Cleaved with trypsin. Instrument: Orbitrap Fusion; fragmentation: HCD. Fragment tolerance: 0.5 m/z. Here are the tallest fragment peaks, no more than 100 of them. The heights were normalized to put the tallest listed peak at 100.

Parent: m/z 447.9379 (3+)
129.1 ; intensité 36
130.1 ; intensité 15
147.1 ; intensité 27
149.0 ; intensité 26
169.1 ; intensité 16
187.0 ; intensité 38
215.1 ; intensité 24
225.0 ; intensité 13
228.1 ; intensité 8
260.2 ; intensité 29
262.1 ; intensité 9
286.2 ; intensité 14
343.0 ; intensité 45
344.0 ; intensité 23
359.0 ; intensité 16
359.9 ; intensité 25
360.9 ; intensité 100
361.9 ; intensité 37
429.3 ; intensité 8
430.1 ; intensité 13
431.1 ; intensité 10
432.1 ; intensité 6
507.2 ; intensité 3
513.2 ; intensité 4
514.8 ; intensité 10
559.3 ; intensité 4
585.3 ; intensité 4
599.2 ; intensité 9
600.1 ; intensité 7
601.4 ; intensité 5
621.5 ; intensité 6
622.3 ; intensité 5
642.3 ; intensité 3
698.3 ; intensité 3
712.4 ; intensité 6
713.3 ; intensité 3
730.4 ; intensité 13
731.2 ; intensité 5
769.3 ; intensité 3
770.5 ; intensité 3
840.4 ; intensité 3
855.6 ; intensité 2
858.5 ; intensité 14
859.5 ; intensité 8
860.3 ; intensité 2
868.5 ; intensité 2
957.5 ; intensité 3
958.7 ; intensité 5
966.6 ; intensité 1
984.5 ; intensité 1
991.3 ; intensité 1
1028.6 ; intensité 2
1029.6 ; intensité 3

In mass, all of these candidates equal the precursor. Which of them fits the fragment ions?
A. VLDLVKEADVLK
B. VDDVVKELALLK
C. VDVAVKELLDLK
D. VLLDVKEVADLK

VDVAVKELLDLK, option C. Matched fragment ions of the b and y series: 6 for A, 9 for B, 12 for C and 4 for D.

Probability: 0.99
Annotated peaks: 147.1: y1 | 260.2: y2 | 601.4: y5 | 730.4: y6 | 858.5: y7 | 430.1: y7^2 | 957.5: y8 | 1028.6: y9 | 514.8: y9^2 | 215.1: b2 | 129.1: y1-H2O | 712.4: y6-H2O | 187.0: a2 | 286.2: a3 | 731.2: y6 M+1 | 859.5: y7 M+1